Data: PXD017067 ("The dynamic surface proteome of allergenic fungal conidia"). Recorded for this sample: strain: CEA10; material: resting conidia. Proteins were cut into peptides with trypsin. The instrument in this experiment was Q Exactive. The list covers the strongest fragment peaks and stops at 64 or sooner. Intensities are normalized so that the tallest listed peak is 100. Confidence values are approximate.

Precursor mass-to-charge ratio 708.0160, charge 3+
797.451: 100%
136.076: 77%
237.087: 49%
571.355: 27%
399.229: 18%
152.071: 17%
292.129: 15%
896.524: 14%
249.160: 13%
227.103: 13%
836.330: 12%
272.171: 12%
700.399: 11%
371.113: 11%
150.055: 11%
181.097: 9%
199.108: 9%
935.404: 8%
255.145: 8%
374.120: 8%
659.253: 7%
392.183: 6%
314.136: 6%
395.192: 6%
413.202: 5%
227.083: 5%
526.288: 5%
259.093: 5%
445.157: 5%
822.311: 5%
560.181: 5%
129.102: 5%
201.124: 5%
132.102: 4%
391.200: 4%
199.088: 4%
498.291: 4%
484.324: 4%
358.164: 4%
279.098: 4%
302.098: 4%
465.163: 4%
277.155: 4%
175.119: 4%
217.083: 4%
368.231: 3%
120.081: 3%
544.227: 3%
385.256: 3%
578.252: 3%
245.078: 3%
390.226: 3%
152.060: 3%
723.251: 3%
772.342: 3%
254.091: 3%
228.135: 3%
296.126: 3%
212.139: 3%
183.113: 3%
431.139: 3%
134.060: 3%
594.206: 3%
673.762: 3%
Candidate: IYDADEEVYQVPESVLPR
ID confidence: almost certain
Competing matches: -
Mods: none; Theoretical neutral mass: 2121.0266 Da; Mass error: -0.2 ppm; Explained intensity: 70%; Bond coverage: 13 of 17; Source protein: Probable alpha/beta-glucosidase agdC (agdC, Q4WRH9); Position in protein: 78-95; Stretches of unproven order: I1-Y2, A4-D5, Y9-Q10
Annotation:
797.451: 100% "y7"
136.076: 77% "imm. Y"
237.087: 49% "n/a"
571.355: 27% "y5"
399.229: 18% "y7^2"
152.071: 17% "n/a"
292.129: 15% "internal-YQ"
896.524: 14% "y8"
249.160: 13% "a2"
227.103: 13% "internal-PE"
836.330: 12% "b7"
272.171: 12% "y2"
700.399: 11% "y6"
371.113: 11% "n/a"
150.055: 11% "n/a"
181.097: 9% "n/a"
199.108: 9% "internal-PE-CO"
935.404: 8% "b8"
255.145: 8% "y2-NH3"
374.120: 8% "internal-DEE"
659.253: 7% "n/a"
392.183: 6% "b3"
314.136: 6% "internal-PES"
395.192: 6% "n/a"
413.202: 5% "internal-VPES"
227.083: 5% "n/a"
526.288: 5% "internal-PESVL"
259.093: 5% "internal-EE"
445.157: 5% "internal-ADEE"
822.311: 5% "n/a"
560.181: 5% "n/a"
129.102: 5% "n/a"
201.124: 5% "n/a"
132.102: 4% "n/a"
391.200: 4% "internal-VYQ"
199.088: 4% "n/a"
498.291: 4% "n/a"
484.324: 4% "y4"
358.164: 4% "n/a"
279.098: 4% "internal-YD"
302.098: 4% "internal-DAD"
465.163: 4% "internal-YDAD"
277.155: 4% "b2"
175.119: 4% "y1"
217.083: 4% "internal-ES"
368.231: 3% "y3-NH3"
120.081: 3% "n/a"
544.227: 3% "n/a"
385.256: 3% "y3"
578.252: 3% "b5"
245.078: 3% "internal-DE"
390.226: 3% "y7-H2O^2"
152.060: 3% "n/a"
723.251: 3% "n/a"
772.342: 3% "n/a"
254.091: 3% "n/a"
228.135: 3% "internal-QV"
296.126: 3% "internal-PES-H2O"
212.139: 3% "n/a"
183.113: 3% "n/a"
431.139: 3% "internal-DADE"
134.060: 3% "n/a"
594.206: 3% "n/a"
673.762: 3% "n/a"